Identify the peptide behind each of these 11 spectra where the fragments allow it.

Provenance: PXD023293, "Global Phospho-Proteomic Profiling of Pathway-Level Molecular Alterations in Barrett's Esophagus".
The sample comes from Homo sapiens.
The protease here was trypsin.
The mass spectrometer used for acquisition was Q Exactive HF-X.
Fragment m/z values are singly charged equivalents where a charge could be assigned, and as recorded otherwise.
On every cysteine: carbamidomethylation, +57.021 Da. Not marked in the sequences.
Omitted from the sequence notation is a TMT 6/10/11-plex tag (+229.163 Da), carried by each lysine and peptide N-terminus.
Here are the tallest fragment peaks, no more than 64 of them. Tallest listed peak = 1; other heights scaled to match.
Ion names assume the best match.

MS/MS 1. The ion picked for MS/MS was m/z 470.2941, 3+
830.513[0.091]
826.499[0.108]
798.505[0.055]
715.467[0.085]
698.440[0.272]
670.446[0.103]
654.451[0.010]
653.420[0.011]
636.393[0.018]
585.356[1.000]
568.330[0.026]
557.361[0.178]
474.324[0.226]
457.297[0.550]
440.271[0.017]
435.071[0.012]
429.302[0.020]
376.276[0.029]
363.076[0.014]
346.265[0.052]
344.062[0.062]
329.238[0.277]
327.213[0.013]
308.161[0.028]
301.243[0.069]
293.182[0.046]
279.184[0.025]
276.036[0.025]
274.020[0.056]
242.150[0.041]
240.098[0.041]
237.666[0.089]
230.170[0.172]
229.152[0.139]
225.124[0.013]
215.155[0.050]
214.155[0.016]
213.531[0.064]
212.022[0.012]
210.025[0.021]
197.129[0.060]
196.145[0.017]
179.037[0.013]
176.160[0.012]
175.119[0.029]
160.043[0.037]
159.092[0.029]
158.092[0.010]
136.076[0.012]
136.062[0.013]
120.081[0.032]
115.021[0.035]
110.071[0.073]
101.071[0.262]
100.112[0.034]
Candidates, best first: unknown

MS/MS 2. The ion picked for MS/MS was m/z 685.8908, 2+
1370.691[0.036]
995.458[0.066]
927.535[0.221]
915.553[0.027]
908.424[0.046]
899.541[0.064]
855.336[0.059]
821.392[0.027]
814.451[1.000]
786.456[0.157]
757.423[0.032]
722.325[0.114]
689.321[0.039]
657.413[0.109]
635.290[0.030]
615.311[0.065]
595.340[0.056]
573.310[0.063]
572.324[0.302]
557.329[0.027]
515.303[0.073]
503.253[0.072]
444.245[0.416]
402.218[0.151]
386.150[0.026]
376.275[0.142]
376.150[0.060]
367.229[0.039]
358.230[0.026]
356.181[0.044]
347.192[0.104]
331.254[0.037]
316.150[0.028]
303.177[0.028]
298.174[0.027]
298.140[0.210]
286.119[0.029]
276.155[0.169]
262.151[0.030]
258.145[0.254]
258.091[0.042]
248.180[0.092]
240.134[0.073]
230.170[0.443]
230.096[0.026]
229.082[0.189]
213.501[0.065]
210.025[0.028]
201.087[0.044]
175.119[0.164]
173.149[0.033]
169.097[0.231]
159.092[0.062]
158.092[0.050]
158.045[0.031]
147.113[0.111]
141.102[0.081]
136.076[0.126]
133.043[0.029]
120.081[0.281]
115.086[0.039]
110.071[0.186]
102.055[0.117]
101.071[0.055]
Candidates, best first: no reliable match

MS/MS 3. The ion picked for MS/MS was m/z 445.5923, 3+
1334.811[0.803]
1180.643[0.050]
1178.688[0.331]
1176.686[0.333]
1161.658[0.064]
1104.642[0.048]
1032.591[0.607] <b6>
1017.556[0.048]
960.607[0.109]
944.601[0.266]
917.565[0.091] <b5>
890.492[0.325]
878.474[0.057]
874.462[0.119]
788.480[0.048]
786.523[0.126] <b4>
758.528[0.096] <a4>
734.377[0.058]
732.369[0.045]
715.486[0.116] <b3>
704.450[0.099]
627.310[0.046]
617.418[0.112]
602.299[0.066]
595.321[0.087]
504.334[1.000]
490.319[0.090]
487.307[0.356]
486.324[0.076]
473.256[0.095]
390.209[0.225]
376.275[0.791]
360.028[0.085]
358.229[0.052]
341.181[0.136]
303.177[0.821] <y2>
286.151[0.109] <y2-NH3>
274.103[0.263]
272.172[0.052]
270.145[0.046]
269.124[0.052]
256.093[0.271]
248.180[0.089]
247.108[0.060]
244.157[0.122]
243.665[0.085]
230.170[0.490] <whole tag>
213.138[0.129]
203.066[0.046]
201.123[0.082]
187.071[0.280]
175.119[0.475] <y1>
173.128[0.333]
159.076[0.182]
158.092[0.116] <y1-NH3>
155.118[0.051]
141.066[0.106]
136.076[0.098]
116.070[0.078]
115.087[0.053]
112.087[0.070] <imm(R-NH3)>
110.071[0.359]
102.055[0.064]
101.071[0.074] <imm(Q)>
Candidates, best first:
* KAGAMDQR - moderate, 75%

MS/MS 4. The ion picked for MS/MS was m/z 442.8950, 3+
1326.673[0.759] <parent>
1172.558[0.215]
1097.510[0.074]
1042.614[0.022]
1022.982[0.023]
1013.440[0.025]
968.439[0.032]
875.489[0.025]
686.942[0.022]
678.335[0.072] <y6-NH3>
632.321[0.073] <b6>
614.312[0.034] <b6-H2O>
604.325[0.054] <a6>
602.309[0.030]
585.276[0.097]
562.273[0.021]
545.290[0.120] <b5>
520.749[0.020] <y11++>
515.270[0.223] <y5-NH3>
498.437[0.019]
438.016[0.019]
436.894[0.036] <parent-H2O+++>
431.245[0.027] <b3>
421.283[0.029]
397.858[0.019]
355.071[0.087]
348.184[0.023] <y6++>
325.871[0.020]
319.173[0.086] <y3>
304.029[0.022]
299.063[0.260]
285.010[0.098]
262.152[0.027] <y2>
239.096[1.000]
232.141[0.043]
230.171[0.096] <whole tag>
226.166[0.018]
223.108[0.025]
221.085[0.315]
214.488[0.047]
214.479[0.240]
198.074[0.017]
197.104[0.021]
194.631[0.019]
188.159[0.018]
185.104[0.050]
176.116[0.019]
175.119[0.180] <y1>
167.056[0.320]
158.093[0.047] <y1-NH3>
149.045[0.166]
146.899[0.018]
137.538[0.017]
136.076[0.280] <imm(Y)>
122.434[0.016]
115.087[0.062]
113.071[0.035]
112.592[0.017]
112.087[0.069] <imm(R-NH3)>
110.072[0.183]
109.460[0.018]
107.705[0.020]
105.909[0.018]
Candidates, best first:
* GGSGGSYGRGSR - high, 95%
Modified residues: only the fixed ones | Precursor mass error: -0.6 ppm | Bond coverage: 7 of 11 | Protein match: Keratin, type I cytoskeletal 9 (KRT9, P35527) | Protein positions: 479-490

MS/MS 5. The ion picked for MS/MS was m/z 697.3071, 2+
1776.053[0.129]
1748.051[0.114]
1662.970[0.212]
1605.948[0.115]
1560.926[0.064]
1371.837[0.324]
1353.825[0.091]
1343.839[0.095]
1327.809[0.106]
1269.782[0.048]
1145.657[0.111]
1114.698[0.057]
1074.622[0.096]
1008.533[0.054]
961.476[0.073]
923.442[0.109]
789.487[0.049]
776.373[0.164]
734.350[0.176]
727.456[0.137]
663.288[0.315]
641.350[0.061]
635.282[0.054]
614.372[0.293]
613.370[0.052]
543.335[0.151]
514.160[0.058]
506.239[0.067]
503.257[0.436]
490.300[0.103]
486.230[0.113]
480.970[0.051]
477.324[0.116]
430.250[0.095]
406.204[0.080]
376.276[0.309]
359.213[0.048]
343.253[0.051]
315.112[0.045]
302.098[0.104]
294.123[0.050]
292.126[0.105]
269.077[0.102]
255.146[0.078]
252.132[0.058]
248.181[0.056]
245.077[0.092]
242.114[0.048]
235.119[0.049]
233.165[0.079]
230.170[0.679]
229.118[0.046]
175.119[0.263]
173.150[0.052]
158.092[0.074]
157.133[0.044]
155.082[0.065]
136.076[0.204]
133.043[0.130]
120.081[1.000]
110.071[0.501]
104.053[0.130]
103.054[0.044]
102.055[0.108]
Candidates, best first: no peptide assigned

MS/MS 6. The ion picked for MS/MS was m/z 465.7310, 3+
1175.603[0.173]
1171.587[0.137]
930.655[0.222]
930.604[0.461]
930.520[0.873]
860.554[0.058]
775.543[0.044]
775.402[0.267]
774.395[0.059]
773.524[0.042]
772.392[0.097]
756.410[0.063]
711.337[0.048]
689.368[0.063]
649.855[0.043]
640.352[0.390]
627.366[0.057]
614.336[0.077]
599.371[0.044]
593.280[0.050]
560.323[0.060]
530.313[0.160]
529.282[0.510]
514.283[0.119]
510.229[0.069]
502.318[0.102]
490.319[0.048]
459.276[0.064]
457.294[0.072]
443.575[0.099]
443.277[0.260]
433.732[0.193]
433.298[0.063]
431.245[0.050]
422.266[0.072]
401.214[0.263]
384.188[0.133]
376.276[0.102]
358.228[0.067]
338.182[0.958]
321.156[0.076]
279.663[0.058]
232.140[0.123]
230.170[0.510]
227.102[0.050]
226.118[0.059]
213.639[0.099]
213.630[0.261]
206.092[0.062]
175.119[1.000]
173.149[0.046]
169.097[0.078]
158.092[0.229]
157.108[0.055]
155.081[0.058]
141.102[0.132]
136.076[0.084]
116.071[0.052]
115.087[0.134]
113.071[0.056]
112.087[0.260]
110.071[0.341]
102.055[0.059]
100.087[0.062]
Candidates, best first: unassigned

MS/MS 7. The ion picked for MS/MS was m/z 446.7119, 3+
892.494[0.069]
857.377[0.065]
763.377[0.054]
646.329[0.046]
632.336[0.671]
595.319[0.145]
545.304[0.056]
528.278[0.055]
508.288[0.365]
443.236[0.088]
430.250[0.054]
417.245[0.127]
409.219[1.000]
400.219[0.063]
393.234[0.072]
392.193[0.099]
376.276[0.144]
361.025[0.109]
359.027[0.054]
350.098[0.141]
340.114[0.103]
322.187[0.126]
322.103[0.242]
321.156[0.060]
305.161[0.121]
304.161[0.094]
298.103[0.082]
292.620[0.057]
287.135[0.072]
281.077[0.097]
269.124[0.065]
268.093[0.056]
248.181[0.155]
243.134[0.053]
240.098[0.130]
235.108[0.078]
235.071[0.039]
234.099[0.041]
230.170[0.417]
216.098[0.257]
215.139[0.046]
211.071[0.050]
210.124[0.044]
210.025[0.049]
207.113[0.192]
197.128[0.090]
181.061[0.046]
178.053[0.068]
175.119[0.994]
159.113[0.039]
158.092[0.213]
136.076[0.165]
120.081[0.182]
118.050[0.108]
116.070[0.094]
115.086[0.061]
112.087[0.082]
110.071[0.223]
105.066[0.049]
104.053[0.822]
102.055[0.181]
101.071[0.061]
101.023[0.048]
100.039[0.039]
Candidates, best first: not identified

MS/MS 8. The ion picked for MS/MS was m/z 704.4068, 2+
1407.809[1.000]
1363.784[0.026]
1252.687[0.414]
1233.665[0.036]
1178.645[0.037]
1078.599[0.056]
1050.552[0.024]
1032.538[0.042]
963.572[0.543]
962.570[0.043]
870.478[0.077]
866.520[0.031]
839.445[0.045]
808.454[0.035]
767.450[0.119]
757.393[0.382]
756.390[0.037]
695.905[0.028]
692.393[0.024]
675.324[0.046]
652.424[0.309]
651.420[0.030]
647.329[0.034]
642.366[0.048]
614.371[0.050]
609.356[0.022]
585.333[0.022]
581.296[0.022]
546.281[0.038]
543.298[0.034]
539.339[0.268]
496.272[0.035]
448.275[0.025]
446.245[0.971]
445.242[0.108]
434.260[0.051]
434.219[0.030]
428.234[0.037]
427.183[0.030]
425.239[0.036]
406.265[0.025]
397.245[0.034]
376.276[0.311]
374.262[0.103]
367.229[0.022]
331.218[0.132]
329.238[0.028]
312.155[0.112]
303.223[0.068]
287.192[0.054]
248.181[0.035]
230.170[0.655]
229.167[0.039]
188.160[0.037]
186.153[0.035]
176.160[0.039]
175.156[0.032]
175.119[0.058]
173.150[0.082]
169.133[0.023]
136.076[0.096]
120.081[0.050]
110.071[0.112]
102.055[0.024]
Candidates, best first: no confident match

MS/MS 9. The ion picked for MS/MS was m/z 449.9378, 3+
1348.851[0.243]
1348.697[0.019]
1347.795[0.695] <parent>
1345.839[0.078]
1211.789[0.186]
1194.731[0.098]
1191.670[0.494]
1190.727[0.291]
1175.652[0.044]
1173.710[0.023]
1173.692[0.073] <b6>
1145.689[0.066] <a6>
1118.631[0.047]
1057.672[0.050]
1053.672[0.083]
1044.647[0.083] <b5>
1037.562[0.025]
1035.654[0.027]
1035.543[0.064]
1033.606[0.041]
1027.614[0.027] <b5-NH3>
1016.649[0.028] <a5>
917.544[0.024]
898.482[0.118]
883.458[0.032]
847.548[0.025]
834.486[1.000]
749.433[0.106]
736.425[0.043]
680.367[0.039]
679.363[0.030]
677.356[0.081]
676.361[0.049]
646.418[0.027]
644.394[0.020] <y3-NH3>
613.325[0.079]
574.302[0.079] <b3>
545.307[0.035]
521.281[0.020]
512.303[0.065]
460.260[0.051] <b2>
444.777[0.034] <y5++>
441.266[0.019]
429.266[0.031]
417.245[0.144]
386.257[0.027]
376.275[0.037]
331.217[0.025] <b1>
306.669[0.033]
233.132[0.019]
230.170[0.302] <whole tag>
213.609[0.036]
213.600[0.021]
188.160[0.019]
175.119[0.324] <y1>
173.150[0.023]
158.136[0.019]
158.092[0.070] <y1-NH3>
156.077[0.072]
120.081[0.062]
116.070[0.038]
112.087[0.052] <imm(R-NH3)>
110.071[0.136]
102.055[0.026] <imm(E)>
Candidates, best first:
* TENIKER - moderate, 65%

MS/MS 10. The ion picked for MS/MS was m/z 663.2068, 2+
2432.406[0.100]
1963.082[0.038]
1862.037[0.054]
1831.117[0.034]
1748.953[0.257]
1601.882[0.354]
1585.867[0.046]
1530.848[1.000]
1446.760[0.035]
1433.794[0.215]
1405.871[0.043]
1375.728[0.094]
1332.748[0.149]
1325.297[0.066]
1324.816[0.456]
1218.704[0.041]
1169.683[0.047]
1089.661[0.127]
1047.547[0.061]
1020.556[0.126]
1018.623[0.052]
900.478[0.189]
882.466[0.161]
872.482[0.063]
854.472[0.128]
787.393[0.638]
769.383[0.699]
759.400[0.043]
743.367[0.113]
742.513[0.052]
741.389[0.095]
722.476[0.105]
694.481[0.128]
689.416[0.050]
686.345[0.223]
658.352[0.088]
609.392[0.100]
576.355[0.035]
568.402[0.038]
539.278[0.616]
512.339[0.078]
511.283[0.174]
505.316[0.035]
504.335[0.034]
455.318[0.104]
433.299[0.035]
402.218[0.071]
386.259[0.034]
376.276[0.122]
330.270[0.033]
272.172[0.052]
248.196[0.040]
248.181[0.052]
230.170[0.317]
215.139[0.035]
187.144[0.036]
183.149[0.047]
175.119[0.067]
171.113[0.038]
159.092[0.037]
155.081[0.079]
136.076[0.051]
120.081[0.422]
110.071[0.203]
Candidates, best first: unassigned

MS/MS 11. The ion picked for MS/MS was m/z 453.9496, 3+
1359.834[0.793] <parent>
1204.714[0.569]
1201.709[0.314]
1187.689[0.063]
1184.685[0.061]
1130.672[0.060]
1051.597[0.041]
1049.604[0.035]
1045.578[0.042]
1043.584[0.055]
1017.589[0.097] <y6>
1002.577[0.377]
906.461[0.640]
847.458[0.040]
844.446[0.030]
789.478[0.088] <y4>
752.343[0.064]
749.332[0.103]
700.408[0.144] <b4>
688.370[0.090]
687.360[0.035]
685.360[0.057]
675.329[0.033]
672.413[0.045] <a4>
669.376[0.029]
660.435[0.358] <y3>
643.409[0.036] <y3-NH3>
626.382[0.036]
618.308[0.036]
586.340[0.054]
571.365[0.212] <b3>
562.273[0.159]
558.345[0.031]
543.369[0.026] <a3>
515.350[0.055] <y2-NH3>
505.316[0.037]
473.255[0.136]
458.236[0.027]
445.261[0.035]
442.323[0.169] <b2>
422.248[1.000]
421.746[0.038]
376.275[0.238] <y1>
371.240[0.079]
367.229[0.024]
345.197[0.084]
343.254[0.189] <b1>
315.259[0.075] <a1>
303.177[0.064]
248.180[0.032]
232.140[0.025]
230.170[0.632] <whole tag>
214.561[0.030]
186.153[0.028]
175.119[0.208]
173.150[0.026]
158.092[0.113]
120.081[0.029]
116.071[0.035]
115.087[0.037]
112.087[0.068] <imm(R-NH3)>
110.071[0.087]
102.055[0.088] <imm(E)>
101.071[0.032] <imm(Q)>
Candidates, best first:
* IVEEQRK - moderate, 80%